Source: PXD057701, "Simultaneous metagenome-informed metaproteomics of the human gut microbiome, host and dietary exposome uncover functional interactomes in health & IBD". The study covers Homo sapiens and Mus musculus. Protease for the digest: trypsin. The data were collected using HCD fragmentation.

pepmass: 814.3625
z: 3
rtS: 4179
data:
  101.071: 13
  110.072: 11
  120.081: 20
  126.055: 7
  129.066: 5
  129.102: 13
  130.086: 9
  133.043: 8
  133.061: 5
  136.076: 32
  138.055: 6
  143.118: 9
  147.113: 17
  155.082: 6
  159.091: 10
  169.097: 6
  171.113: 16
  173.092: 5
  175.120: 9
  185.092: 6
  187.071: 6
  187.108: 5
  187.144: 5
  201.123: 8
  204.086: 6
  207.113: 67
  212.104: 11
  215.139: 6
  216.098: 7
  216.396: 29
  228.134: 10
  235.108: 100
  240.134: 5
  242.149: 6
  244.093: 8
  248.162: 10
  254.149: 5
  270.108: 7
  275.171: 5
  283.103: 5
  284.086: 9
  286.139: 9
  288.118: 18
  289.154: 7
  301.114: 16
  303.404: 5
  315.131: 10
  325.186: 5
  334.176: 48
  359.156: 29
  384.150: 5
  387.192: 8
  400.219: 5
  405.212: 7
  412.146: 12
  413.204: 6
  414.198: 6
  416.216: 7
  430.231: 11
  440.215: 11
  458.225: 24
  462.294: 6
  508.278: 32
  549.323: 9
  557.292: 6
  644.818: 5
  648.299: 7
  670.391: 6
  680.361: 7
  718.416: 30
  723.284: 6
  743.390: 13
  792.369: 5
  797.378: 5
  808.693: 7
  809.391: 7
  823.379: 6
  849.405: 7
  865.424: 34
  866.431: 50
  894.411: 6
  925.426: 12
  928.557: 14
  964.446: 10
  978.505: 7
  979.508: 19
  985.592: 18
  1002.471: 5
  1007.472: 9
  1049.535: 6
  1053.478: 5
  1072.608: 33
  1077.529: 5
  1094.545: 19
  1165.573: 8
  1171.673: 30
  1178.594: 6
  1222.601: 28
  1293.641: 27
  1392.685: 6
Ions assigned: 147.11 [y_1], 275.17 [y_2], 865.42 [y_7], 978.51 [y_8], 1049.54 [y_9], 1178.59 [y_10], 925.43 [y_16 2+], 301.11 [b_3], 129.10 [y_1-H2O], 130.09 [y_1-NH3], 283.10 [b_3-H2O], 284.09 [b_3-NH3], 412.15 [b_4-NH3], 723.28 [b_13-H2O 2+], 101.07 [a_1], 808.69 [parent-NH3 3+], 110.07 [immonium H], 120.08 [immonium F], 133.04 [immonium C(cam)], 136.08 [immonium Y]
Top candidate: QGDQYSC[Carbamidomethyl]MVGHEALPMNFTQK, probability 90%
Modified residues: carbamidomethylation on C7; Formula: C103H157N29O34S3; Calculated monoisotopic mass: 2440.0610 Da; Precursor mass error: +1.9 ppm; Explained intensity: 19%; Backbone bonds with an ion: 8 of 20